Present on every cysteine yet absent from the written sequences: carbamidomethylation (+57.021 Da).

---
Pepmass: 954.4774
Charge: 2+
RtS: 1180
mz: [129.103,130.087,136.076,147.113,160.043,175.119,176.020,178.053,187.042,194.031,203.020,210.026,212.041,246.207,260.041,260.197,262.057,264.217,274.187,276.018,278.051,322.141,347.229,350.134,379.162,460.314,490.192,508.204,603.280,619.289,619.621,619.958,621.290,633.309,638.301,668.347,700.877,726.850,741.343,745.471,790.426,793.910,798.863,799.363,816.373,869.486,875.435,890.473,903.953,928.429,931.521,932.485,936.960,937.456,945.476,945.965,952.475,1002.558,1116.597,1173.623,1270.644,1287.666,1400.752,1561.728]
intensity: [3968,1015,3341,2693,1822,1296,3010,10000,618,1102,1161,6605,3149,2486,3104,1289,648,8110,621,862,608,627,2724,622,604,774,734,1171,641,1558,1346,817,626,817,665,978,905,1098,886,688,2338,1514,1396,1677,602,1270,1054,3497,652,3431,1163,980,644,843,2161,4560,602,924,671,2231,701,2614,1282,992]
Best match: TGYGELNGNAGEREISLK
Confidence in the match: 99%
Chemical formula: C80H130N24O30
Calculated mass: 1906.9385 Da
Error: +0.9 ppm
Matched intensity: 38%
Backbone bonds with an ion: 14 of 17
Protein's organism: Homo sapiens
Neutral mass: 1906.940 Da
Order not shown by the fragments: G11-E14
Annotated peaks: parent-NH3(2+) at 945.965; y1-H2O at 129.103; immonium Y at 136.076; y3 at 347.229; y1 at 147.113; y12 at 1287.666; y11 at 1173.623; parent-H2O(2+) at 945.476; y15(2+) at 793.910; y2 at 260.197; y13 at 1400.752; b5 at 508.204; y8 at 931.521; y16(2+) at 875.435; y1-NH3 at 130.087; b15 at 1561.728; y9 at 1002.558; y13(2+) at 700.877; y4 at 460.314; b5-H2O at 490.192; y12-NH3 at 1270.644; y10 at 1116.597; y17(2+) at 903.953; b6-H2O at 603.280; b3 at 322.141; b6 at 621.290; YGE internal at 350.134; b4 at 379.162; b16-NH3(2+) at 816.373

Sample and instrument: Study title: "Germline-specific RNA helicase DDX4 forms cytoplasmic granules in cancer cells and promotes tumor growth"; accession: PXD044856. The sample material stems from Homo sapiens. Conditions of this sample: treatment: anti-DDX4 immunoprecipitation; extract: immunoprecipitate. Digestion was done with trypsin. The spectra come from LTQ Orbitrap Elite, and fragmentation was by HCD.